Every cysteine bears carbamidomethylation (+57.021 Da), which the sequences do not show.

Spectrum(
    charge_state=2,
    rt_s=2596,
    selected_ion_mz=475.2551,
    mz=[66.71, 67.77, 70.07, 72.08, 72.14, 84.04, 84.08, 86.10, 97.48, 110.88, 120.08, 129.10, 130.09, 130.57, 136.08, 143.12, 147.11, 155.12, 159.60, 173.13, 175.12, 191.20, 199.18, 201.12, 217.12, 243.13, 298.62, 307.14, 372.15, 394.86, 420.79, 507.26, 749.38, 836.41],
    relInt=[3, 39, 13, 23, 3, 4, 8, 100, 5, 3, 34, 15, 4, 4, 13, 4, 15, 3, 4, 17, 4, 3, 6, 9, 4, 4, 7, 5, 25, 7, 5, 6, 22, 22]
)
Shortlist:
1. ISLESLCK	0.98
PTMs: only the fixed ones
Elemental formula: C40H72N10O14S
Calculated mass: 948.4950 Da
Share of listed intensity explained: 52%
Bonds covered: 5 of 7
Protein: Uncharacterized protein (GSPATT00003183001, A0DYU8)
Position in protein: 316-323
Organism: Paramecium tetraurelia
Neutral mass: 948.496 Da
Peaks accounted for: immonium E-H2O = 84.04, immonium K-NH3 = 84.08, immonium L/I = 86.10, y1-H2O = 129.10, y1-NH3 = 130.09, y1 = 147.11, a2 = 173.13, b2 = 201.12, internal LE = 243.13, y2 = 307.14, y4 = 507.26, y6 = 749.38, y7 = 836.41

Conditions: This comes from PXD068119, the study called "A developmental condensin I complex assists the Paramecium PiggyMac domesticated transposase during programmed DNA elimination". Sample source (organism): Paramecium tetraurelia. Proteolysis: trypsin. The mass spectrometer was timsTOF Pro 2.